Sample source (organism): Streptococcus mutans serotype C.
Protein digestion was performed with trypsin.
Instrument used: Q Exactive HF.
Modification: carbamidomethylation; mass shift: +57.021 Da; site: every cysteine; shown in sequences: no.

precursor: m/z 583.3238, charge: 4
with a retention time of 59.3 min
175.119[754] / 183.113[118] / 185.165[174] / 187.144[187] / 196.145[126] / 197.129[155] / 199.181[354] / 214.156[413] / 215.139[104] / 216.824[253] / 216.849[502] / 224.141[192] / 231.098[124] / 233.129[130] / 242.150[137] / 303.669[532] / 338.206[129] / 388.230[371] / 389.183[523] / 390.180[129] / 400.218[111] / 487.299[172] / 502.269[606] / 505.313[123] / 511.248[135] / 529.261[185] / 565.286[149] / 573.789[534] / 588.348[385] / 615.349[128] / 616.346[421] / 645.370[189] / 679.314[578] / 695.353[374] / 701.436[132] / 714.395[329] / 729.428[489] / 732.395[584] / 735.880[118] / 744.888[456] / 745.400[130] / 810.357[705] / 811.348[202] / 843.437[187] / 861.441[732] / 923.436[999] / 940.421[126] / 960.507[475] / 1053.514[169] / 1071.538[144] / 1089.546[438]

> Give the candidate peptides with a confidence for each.
KVPYQLIVGDKEVESGTVNVR (prob. 0.99)

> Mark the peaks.
175.12 (y1), 197.13 (int. VP), 214.16 (int. QL-CO), 242.15 (int. QL), 388.23 (y3), 389.18 (int. PYQ), 400.22 (int. VGDK), 487.30 (y4), 502.27 (y18++++), 588.35 (y5), 615.35 (int. PYQLI), 616.35 (b5), 645.37 (y6), 695.35 (y13++), 701.44 (a6), 714.40 (y7-H2O), 729.43 (b6), 732.40 (y7), 735.88 (y14-H2O++), 744.89 (y14++), 843.44 (y8-H2O), 861.44 (y8), 960.51 (y9), 1071.54 (y10-H2O), 1089.55 (y10)